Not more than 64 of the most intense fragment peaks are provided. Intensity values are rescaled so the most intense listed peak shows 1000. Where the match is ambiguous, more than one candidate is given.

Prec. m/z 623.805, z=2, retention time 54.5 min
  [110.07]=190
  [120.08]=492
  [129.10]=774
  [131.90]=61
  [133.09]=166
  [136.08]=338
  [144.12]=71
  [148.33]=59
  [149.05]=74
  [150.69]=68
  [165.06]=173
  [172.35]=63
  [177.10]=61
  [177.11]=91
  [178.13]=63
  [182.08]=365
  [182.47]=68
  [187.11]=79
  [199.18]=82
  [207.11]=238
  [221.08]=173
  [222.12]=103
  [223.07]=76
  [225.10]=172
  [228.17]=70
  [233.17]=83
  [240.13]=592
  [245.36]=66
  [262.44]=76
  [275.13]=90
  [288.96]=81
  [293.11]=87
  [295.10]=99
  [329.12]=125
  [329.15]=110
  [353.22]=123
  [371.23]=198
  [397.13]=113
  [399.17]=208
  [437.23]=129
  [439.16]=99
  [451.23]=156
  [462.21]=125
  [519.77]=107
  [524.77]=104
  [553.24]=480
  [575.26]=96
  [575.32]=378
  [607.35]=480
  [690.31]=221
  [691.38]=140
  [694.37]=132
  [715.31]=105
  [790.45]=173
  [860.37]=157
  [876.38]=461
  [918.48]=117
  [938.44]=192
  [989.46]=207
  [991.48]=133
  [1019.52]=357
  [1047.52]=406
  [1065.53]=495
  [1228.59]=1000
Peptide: EKIWHHSFY, high
Chemical formula: C61H79N15O14
Explained intensity: 39%
Bond coverage: 6 of 8
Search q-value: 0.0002
Neutral mass: 1245.595 Da
Residues the ladder does not order: E1-K2, H6-S7
Ion assignments: y1 +Y (182.08), y2 +F (329.15), y4 +HS (553.24), y5 +H (690.31), y6 +W (876.38), y7 +I (989.46), b3 +EKI (371.23), b5 +WH (694.37), b8 +HSF (1065.53), b2-H2O (240.13), b3-H2O (353.22), b8-H2O (1047.52), int(IWH) (437.23), immonium H (110.07), immonium F (120.08), immonium Y (136.08)

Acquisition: Species of origin: Homo sapiens. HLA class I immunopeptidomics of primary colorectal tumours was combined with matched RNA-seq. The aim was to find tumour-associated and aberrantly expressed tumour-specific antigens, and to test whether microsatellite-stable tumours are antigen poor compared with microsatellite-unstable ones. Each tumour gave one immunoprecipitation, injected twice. Recorded for this sample: material: primary tumor tissue (colon); clinical group: colorectal adenocarcinoma; extract: HLA class I peptides (W6/32 immunoprecipitation). Sample preparation did not include digestion with a protease. Acquisition instrument: Orbitrap Ascend.